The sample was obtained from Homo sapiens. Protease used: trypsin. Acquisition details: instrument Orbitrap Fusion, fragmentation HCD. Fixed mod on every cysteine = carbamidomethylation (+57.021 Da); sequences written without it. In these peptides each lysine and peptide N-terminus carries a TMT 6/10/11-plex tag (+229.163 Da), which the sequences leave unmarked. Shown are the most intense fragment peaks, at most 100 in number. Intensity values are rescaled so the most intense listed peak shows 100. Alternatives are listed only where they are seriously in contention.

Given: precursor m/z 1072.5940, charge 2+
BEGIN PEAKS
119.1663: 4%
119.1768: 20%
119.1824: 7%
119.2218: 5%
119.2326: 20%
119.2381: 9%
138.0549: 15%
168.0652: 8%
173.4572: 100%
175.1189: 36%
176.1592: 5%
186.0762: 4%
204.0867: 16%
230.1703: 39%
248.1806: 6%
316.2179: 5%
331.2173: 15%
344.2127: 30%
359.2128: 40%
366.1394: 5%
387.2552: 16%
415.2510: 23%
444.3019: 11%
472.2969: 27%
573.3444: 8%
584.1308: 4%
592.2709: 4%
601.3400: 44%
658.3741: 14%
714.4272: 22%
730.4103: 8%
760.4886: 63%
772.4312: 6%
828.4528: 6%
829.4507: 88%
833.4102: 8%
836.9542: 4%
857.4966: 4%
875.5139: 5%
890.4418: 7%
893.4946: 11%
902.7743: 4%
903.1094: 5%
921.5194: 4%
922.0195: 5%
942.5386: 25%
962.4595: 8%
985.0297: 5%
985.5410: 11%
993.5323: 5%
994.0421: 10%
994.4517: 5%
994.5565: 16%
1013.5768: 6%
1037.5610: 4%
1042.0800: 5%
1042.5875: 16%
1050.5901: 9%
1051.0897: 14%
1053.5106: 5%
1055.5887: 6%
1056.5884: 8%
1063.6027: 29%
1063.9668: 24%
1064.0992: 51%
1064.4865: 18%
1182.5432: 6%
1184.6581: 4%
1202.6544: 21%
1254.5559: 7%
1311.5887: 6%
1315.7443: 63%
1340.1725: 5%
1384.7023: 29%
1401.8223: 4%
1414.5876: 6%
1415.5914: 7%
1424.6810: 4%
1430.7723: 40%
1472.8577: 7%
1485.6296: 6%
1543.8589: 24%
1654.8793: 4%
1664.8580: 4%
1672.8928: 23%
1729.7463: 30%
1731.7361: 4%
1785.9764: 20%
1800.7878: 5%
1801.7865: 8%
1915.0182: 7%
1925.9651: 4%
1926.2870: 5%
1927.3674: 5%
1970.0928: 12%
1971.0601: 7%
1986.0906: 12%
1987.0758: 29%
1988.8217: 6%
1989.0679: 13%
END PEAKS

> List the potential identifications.
EIEIDIEPTDKVER
Est. probability: 99%

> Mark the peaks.
y1+: 175.1189
whole tag: 230.1703
a1+: 331.2173
b1+: 359.2128
a2+: 444.3019
b2+: 472.2969
a3+: 573.3444
b3+: 601.3400
y9++: 658.3741
b4+: 714.4272
y4+: 760.4886
y11++: 772.4312
b5+: 829.4507
y12++: 836.9542
y5-H2O+: 857.4966
y5+: 875.5139
y13++: 893.4946
b6+: 942.5386
b13++: 985.5410
y7-NH3+: 1056.5884
prec-H2O++: 1063.6027
prec-H2O++ isotope: 1064.0992
y8-H2O+: 1184.6581
y8+: 1202.6544
y9+: 1315.7443
b10+: 1384.7023
y10+: 1430.7723
y11+: 1543.8589
y12-H2O+: 1654.8793
y12+: 1672.8928
y13+: 1785.9764
b13+: 1970.0928

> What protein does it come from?
Ubiquitin-like protein NEDD8 (NEDD8, Q15843), residues 12 to 25.

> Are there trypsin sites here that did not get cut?
It contains 1, located after K11.